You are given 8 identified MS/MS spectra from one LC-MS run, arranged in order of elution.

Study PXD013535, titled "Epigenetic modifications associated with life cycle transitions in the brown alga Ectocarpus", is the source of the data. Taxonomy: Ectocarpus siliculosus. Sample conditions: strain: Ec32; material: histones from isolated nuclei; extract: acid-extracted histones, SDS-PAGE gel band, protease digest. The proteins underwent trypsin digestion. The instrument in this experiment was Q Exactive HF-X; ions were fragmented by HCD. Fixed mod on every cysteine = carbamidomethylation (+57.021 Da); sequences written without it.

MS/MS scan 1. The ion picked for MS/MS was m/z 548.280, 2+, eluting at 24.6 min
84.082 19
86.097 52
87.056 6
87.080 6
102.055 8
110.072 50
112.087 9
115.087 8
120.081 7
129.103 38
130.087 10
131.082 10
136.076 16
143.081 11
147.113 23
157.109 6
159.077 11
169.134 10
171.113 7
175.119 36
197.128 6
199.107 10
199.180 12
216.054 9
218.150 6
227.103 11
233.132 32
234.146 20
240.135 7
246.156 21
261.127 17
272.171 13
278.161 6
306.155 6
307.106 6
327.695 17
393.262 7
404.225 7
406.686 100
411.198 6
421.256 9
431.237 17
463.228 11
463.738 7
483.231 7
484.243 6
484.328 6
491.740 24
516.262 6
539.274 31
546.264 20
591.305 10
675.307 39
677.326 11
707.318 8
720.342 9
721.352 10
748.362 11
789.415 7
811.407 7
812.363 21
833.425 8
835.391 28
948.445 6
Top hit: LGIHEDAANR
Conf.: 0.99
Competing matches: -
Bond coverage: 7 of 9
Observed mass: 1094.545 Da
Assignments: 175.119 is y_1 | 431.237 is y_4 | 546.264 is y_5 | 675.307 is y_6 | 812.363 is y_7 | 406.686 is y_7^2 | 463.228 is y_8^2 | 491.740 is y_9^2 | 171.113 is b_2 | 421.256 is b_4 | 157.109 is y_1-H2O | 483.231 is y_9-NH3^2 | 393.262 is a_4 | 539.274 is parent-H2O^2 | 115.087 is internal-AA-CO | 143.081 is internal-AA | 86.097 is imm(L/I) | 87.056 is imm(N) | 102.055 is imm(E) | 110.072 is imm(H) | 112.087 is imm(R-NH3)

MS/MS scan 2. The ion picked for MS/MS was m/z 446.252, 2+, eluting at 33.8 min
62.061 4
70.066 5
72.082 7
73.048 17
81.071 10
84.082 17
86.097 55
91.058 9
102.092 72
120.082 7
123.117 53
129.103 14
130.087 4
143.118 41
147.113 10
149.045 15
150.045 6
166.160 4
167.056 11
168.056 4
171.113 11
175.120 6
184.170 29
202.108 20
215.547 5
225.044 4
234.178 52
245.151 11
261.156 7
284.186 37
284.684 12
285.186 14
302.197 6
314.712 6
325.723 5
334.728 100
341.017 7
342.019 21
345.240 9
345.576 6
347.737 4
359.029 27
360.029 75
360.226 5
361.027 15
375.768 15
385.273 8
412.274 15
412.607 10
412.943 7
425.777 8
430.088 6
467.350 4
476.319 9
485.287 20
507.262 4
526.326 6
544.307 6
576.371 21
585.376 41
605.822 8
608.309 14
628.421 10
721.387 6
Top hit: GLITM[Oxidation]VNK
Conf.: 0.99
Competing matches: -
Bond coverage: 6 of 7
Observed mass: 890.489 Da
Assignments: 147.113 is y_1 | 261.156 is y_2 | 360.226 is y_3 | 507.262 is y_4 | 608.309 is y_5 | 721.387 is y_6 | 171.113 is b_2 | 129.103 is y_1-H2O | 130.087 is y_1-NH3 | 544.307 is y_5-CH4SO | 143.118 is a_2 | 72.082 is imm(V) | 84.082 is imm(K-NH3) | 86.097 is imm(L/I)

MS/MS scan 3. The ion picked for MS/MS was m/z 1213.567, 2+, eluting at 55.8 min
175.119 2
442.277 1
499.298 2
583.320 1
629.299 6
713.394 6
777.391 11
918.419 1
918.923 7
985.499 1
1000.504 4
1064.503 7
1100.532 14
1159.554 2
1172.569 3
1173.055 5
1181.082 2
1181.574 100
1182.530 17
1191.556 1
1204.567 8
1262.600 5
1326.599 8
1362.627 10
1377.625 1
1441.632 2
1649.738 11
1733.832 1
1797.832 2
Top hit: VNSGRDSVAVDFDTADSTM[Oxidation]GPLR
Conf.: 0.90
Competing matches: -
Bond coverage: 7 of 22
Observed mass: 2425.119 Da
Assignments: 175.119 is y_1 | 442.277 is y_4 | 777.391 is y_7 | 1064.503 is y_10 | 1326.599 is y_12 | 1441.632 is y_13 | 1797.832 is y_17 | 629.299 is b_6 | 985.499 is b_10 | 1100.532 is b_11 | 1362.627 is b_13 | 1649.738 is b_16 | 713.394 is y_7-CH4SO | 1000.504 is y_10-CH4SO | 1262.600 is y_12-CH4SO | 1377.625 is y_13-CH4SO | 1733.832 is y_17-CH4SO | 1181.574 is parent-CH4SO^2 | 1204.567 is parent-H2O^2

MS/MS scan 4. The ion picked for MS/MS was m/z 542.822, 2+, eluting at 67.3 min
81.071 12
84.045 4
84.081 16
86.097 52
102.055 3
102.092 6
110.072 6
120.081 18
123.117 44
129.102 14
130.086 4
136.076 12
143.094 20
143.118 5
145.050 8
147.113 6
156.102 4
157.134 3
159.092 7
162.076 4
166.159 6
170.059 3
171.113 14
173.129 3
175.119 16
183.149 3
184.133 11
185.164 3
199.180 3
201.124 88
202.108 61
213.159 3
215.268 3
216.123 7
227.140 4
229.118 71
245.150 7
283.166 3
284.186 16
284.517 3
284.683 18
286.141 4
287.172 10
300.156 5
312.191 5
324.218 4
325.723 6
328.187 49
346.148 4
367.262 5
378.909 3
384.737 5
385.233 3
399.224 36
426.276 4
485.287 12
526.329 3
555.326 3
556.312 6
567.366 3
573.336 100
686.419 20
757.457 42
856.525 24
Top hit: DIVAIPTSIR
Conf.: 0.99
Competing matches: -
Bond coverage: 5 of 9
Observed mass: 1083.629 Da
Assignments: 175.119 is y_1 | 573.336 is y_5 | 287.172 is y_5^2 | 686.419 is y_6 | 757.457 is y_7 | 856.525 is y_8 | 229.118 is b_2 | 328.187 is b_3 | 399.224 is b_4 | 555.326 is y_5-H2O | 556.312 is y_5-NH3 | 201.124 is a_2 | 143.118 is internal-VA-CO | 171.113 is internal-VA | 185.164 is internal-IV-CO | 213.159 is internal-IV | 286.141 is internal-PTS | 312.191 is internal-IPT | 86.097 is imm(L/I)

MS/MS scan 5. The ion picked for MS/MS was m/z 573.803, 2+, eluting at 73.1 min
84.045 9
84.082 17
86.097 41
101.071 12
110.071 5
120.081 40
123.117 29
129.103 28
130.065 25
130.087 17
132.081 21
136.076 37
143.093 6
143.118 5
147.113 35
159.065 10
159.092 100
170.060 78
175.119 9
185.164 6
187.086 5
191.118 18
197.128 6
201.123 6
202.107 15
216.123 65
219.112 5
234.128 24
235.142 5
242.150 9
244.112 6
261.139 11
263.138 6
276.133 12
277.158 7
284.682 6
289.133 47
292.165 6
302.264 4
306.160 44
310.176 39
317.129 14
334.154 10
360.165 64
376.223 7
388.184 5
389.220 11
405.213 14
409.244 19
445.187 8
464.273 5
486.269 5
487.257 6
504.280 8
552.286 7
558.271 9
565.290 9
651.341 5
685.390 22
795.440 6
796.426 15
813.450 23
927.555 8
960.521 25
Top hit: WFQLYVYK
Conf.: 0.99
Competing matches: -
Bond coverage: 6 of 7
Observed mass: 1145.591 Da
Assignments: 147.113 is y_1 | 310.176 is y_2 | 409.244 is y_3 | 685.390 is y_5 | 813.450 is y_6 | 960.521 is y_7 | 334.154 is b_2 | 129.103 is y_1-H2O | 130.087 is y_1-NH3 | 292.165 is y_2-H2O | 796.426 is y_6-NH3 | 445.187 is b_3-NH3 | 558.271 is b_4-NH3 | 306.160 is a_2 | 565.290 is parent-NH3^2 | 235.142 is internal-YV-CO | 242.150 is internal-QL | 263.138 is internal-YV | 276.133 is internal-FQ | 376.223 is internal-LYV | 389.220 is internal-FQL | 405.213 is internal-QLY | 504.280 is internal-QLYV | 84.045 is imm(Q-NH3) | 84.082 is imm(K-NH3) | 86.097 is imm(L/I) | 101.071 is imm(Q) | 120.081 is imm(F) | 136.076 is imm(Y) | 159.092 is imm(W)

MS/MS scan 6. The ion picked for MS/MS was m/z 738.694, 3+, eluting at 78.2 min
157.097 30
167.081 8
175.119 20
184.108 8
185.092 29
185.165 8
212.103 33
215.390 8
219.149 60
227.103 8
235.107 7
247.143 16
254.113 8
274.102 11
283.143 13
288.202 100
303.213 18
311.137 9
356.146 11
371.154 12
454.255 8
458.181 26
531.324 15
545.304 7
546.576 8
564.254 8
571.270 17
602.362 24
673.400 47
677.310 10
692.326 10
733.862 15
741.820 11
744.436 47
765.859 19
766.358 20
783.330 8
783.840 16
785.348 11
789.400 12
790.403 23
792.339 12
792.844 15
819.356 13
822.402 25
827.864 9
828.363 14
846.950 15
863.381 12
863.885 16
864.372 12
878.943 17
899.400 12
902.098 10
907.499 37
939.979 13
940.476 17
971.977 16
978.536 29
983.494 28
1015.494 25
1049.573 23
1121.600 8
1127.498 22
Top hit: SPSGEIIFGGETM[Oxidation]RFWDLR
Conf.: 0.90
Competing matches: -
Bond coverage: 8 of 18
Observed mass: 2213.060 Da
Assignments: 175.119 is y_1 | 288.202 is y_2 | 692.326 is y_11^2 | 765.859 is y_12^2 | 822.402 is y_13^2 | 878.943 is y_14^2 | 971.977 is y_16^2 | 1015.494 is y_17^2 | 185.092 is b_2 | 571.270 is b_6 | 733.862 is y_12-CH4SO^2 | 790.403 is y_13-CH4SO^2 | 846.950 is y_14-CH4SO^2 | 939.979 is y_16-CH4SO^2 | 983.494 is y_17-CH4SO^2 | 167.081 is b_2-H2O | 254.113 is b_3-H2O | 311.137 is b_4-H2O | 157.097 is a_2 | 274.102 is internal-SGE | 371.154 is internal-PSGE | 766.358 is y_12^2+i | 940.476 is y_16-CH4SO^2+i
Further peaks fit a co-eluting peptide: VFPNMDVMRPADPEETAAAYAAALDRK/4 at m/z 738.11, with 247.143 is b_2 | 303.213 is y_2 | 531.324 is y_4 | 602.362 is y_5 | 673.400 is y_6 | 744.436 is y_7 | 907.499 is y_8 | 978.536 is y_9 | 1049.573 is y_10

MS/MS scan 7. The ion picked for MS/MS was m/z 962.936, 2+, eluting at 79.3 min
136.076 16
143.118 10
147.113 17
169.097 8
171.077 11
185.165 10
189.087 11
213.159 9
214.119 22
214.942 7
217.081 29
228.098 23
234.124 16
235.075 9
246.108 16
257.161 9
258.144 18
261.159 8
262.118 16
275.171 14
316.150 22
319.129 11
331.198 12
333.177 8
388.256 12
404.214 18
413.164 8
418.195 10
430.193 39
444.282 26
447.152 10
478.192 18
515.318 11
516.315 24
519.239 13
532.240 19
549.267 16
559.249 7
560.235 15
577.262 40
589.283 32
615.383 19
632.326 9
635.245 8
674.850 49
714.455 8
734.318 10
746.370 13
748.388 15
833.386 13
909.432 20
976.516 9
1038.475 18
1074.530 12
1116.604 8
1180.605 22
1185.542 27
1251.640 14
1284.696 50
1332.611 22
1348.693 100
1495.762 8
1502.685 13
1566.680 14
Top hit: STGISM[Oxidation]FFEYNLDAGEK
Conf.: 0.99
Competing matches: -
Bond coverage: 13 of 16
Observed mass: 1923.857 Da
Assignments: 147.113 is y_1 | 333.177 is y_3 | 404.214 is y_4 | 519.239 is y_5 | 632.326 is y_6 | 746.370 is y_7 | 909.432 is y_8 | 1038.475 is y_9 | 1185.542 is y_10 | 1332.611 is y_11 | 1566.680 is y_13 | 189.087 is b_2 | 246.108 is b_3 | 258.144 is y_2-H2O | 316.150 is y_3-NH3 | 1502.685 is y_13-CH4SO | 171.077 is b_2-H2O | 228.098 is b_3-H2O | 136.076 is imm(Y)
Further peaks fit a co-eluting peptide: TDVNFPAGFM[Oxidation]DVVQIQK/2 at m/z 962.98, with 217.081 is b_2 | 275.171 is y_2 | 388.256 is y_3 | 430.193 is b_4 | 516.315 is y_4 | 577.262 is b_5 | 615.383 is y_5 | 714.455 is y_6 | 976.516 is y_8 | 1180.605 is y_10 | 1251.640 is y_11 | 1348.693 is y_12 | 1495.762 is y_13

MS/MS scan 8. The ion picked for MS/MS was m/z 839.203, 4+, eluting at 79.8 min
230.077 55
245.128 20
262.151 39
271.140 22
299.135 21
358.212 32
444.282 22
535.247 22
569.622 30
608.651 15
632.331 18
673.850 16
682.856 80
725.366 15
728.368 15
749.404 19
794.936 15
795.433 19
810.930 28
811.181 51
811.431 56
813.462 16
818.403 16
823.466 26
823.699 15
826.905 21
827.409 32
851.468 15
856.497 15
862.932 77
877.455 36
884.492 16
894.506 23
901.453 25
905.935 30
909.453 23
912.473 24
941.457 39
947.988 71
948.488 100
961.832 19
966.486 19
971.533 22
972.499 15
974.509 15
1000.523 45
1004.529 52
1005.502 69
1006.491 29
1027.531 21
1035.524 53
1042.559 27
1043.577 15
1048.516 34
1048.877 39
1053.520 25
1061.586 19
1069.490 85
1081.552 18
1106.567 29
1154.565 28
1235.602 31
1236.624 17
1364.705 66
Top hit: IPFLFTVKDLVAKASAGGNQVKPGFQM[Oxidation]GGGFR
Conf.: 0.90
Competing matches: -
Bond coverage: 9 of 31
Observed mass: 3352.783 Da
Assignments: 1069.490 is y_10 | 535.247 is y_10^2 | 826.905 is y_16^2 | 905.935 is y_18^2 | 941.457 is y_19^2 | 1005.502 is y_20^2 | 961.832 is y_28^3 | 810.930 is y_31^4 | 358.212 is b_3 | 1061.586 is b_9 | 909.453 is y_19-CH4SO^2 | 1081.552 is y_22-H2O^2 | 1043.577 is b_9-H2O | 811.181 is y_31^4+i | 811.431 is y_31^4+2i | 827.409 is y_16^2+i